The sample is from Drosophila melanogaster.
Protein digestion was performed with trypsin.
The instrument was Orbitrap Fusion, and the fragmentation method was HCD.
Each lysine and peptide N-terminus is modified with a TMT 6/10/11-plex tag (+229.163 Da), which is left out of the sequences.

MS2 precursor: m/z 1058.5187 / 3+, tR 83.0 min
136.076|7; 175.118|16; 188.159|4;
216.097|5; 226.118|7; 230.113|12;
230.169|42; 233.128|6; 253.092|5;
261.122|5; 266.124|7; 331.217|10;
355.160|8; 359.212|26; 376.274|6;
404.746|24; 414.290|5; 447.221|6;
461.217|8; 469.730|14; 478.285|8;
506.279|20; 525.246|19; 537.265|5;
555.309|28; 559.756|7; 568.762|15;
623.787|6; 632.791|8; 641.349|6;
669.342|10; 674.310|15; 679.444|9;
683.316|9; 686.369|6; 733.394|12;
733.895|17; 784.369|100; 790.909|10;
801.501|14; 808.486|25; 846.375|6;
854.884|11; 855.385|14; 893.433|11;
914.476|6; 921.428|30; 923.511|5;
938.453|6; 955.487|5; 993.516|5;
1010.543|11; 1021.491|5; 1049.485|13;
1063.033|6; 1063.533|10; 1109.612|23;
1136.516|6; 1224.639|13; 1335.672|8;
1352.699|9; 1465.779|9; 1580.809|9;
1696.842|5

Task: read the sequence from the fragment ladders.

For precursor m/z 1058.5187 and charge 3+: neutral mass 3172.534 Da.

From the C-terminus, the y series, with water plus one proton (19.018) as its origin:
y1 175.118: +156.100 = R
y3 679.444: +504.326 = tentatively F + K(+229.16), order unknown
y4 808.486: +129.042 = E
y5 923.511: +115.025 = D
y6 1010.543: +87.032 = S
y7 1109.612: +99.069 = V
y8 1224.639: +115.027 = D
y9 1352.699: +128.060 = Q
y10 1465.779: +113.080 = L/I
y11 1580.809: +115.030 = D
Taking the last y ion from MH+ leaves 1592.73 = residues not identified by this step

b ladder as read from the N-terminus, with a proton (1.007) as the base:
b1 359.212: +358.205 = E with the terminal +229.16
b2 506.279: +147.067 = F
b3 669.342: +163.063 = Y
b4 784.369: +115.027 = D
b5 921.428: +137.059 = H
b6 1049.485: +128.057 = Q
b7 1136.516: +87.031 = S

Joining the ladders at b 1136.516 and y 1580.809: 457.22 = residues not identified by this step

So far the sequence reads EFYDHQS[457.22 Da]DLQDVSDE[504.326 Da]R, with masses in place of the unread parts. Any L could be I.

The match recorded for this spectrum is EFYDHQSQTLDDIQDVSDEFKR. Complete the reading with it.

- QTLD: calculated 457.217, observed 457.22
- FK(+229.16): calculated 504.326, observed 504.326
Its calculated mass is 3172.535 Da, and the precursor gives 3172.534.

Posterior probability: 0.99
Assignments:
b4	784.369
whole tag	230.169
b5	921.428
y7²⁺	555.309
b1	359.212
y4	808.486
y4²⁺	404.746
y7	1109.612
b2	506.279
b6²⁺	525.246
y10²⁺ iso1	733.895
y1	175.118
b7²⁺	568.762
b9-H2O²⁺	674.310
b12²⁺ iso1	855.385
y8	1224.639
b6	1049.485
y10²⁺	733.394
internal QT	230.113
y6	1010.543
b12²⁺	854.884
a5	893.433
a1	331.217
b3	669.342
y11²⁺	790.909
y16²⁺ iso1	1063.533
y11	1580.809
y10	1465.779
y9	1352.699
y3	679.444
b9²⁺	683.316
b5²⁺	461.217
b8²⁺	632.791
y9-NH3	1335.672
a2	478.285
internal HQ	266.124
b7-H2O²⁺	559.756
immonium Y	136.076
y16²⁺	1063.033
b8-H2O²⁺	623.787
b7	1136.516
a3	641.349
b12-NH3²⁺	846.375
internal QS	216.097
a6	1021.491
y14²⁺	955.487
y6-NH3	993.516
internal DH	253.092
y5	923.511